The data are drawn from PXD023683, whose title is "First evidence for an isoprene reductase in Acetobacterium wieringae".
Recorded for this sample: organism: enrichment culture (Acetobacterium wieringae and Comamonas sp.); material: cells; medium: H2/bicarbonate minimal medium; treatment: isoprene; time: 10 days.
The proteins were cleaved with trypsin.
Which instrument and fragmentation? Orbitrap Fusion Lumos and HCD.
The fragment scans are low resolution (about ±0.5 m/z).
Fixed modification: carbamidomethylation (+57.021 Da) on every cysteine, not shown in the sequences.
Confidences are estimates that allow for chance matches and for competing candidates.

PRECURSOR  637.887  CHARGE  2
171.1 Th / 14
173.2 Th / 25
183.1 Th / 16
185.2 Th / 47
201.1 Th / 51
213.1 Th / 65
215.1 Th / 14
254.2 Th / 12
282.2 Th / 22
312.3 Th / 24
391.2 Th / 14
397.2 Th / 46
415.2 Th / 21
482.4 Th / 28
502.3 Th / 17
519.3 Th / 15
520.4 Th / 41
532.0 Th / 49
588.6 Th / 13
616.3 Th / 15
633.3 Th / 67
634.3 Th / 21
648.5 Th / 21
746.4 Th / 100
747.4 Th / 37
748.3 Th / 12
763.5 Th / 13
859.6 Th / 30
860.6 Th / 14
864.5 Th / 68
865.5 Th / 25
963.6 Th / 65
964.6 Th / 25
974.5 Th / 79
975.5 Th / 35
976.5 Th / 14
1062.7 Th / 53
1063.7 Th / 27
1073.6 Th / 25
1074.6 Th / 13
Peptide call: VLVVTDKPLYK, secure, 99%
Mods: none | Formula: C61H103N13O16 | Calculated monoisotopic mass: 1273.7646 Da | Share of listed intensity explained: 56% | Cleavages seen: 7 of 10 | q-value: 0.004 | Measured neutral mass: 1273.759 Da | Order not shown by the fragments: P8-K11
Peaks accounted for: a(2) at 185.2, b(2) at 213.1, b(3) at 312.3, y(8)²⁺ at 482.4, y(4)-H2O at 502.3, y(4) at 520.4, y(9)²⁺ at 532.0, y(10)²⁺ at 588.6, y(5) at 648.5, y(6)-NH3 at 746.4, y(6)-NH3+i at 747.4, y(6) at 763.5, y(7) at 864.5, y(7)+i at 865.5, y(8) at 963.6, y(8)+i at 964.6, y(9) at 1062.7, y(9)+i at 1063.7